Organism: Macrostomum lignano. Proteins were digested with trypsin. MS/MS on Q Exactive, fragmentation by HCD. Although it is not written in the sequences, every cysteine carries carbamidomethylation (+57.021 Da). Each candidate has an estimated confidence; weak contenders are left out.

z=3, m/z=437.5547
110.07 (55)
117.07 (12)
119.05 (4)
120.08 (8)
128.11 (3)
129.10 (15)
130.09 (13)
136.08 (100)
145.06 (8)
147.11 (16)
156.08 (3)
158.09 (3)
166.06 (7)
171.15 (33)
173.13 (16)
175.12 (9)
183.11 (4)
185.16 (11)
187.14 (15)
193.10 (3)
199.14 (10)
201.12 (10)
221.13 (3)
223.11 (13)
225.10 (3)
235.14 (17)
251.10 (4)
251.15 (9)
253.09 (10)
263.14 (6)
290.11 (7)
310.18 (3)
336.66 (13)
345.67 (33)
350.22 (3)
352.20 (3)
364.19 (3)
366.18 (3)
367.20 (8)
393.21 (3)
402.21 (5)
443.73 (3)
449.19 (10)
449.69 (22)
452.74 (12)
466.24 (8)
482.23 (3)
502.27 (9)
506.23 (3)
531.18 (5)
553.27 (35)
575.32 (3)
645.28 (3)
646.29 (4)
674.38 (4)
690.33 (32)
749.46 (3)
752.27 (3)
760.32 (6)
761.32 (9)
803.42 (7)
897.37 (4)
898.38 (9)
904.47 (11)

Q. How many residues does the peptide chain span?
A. Number of residues: 12.

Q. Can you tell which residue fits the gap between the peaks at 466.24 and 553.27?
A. For a gap of 87.03, the match is serine (S), with residue mass 87.03.

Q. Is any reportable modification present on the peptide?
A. None to report.

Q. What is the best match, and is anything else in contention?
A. {"GSYVTIHSSGFR": "99%"}

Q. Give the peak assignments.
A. 110.07 imm. H, 117.07 a2, 120.08 imm. F, 136.08 imm. Y, 145.06 b2, 158.09 y1-NH3, 173.13 VT-CO internal, 175.12 y1, 183.11 VT-H2O internal, 201.12 VT internal, 223.11 SY-CO internal, 225.10 HS internal, 235.14 YV-CO internal, 251.10 SY internal, 251.15 IH internal, 263.14 YV internal, 290.11 b3-H2O, 336.66 y6-H2O²⁺, 345.67 y6²⁺, 352.20 TIH internal, 364.19 YVT internal, 393.21 y7-H2O²⁺, 402.21 y7²⁺, 443.73 y8-H2O²⁺, 452.74 y8²⁺, 466.24 y4, 502.27 y9²⁺, 553.27 y5, 690.33 y6, 803.42 y7, 904.47 y8

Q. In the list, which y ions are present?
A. y1, y4, y5, y6, y7, y8 and y9.

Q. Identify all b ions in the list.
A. b2.